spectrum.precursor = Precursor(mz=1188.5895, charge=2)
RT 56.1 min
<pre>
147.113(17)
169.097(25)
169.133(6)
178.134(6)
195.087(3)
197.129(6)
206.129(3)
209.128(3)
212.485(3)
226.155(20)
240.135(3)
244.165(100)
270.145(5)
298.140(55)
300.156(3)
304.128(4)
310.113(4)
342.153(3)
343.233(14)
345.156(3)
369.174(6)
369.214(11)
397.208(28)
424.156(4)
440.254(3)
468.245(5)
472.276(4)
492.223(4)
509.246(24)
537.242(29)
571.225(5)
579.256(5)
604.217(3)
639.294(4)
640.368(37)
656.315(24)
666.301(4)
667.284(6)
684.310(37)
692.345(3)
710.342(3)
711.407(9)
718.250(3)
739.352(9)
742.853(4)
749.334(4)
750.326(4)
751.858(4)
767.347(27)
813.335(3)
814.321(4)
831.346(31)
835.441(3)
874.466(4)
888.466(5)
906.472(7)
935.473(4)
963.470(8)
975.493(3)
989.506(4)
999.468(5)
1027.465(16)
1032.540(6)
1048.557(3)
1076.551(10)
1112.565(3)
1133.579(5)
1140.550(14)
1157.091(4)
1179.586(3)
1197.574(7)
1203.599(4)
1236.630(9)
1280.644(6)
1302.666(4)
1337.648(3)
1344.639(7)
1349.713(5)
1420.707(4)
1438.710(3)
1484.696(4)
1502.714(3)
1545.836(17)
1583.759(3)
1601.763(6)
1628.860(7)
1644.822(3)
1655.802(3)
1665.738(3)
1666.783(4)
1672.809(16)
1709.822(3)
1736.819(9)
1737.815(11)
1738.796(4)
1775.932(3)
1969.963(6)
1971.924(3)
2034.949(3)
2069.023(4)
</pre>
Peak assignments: 147.113 y1, 169.097 int. AP, 169.133 int. PV-CO, 195.087 int. GH, 197.129 int. PV, 226.155 y2-H2O, 240.135 int. APA, 244.165 y2, 298.140 int. PAE, 300.156 int. AEV, 310.113 int. DGH, 343.233 y3, 369.174 int. APAE, 397.208 int. PAEV, 424.156 int. NDGH, 472.276 y4, 509.246 a5, 537.242 b5, 640.368 y6, 656.315 a6, 666.301 b6-H2O, 667.284 b6-NH3, 684.310 b6, 711.407 y7, 742.853 b14-H2O++, 751.858 b14++, 767.347 b7-CH4SO, 813.335 b7-H2O, 814.321 b7-NH3, 831.346 b7, 874.466 y8, 963.470 b9-CH4SO, 999.468 a9, 1027.465 b9, 1032.540 y10, 1076.551 b10-CH4SO, 1133.579 b11-CH4SO, 1140.550 b10, 1197.574 b11, 1236.630 y12, 1280.644 b12-CH4SO, 1344.639 b12, 1349.713 y13, 1438.710 b14-CH4SO, 1484.696 b14-H2O, 1502.714 b14, 1545.836 y15, 1628.860 y16-CH4SO, 1672.809 b16-CH4SO, 1736.819 b16, 1737.815 b16 13C, 1775.932 y17-CH4SO, 2069.023 b20-CH4SO
Call: LNDGHFM[Oxidation]PVLGFGTYAPAEVPK - 99%
Cleavages seen: 14 of 21
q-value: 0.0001
Precursor neutral mass: 2375.164 Da

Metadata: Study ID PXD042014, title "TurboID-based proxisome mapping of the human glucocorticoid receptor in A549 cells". Material from Homo sapiens was analysed. Sample details: strain: A549; material: cells; extract: streptavidin pull-down of biotinylated proteins. The peptides come from proteins digested with trypsin. The mass spectrometer used was Q Exactive HF, with HCD as the fragmentation method.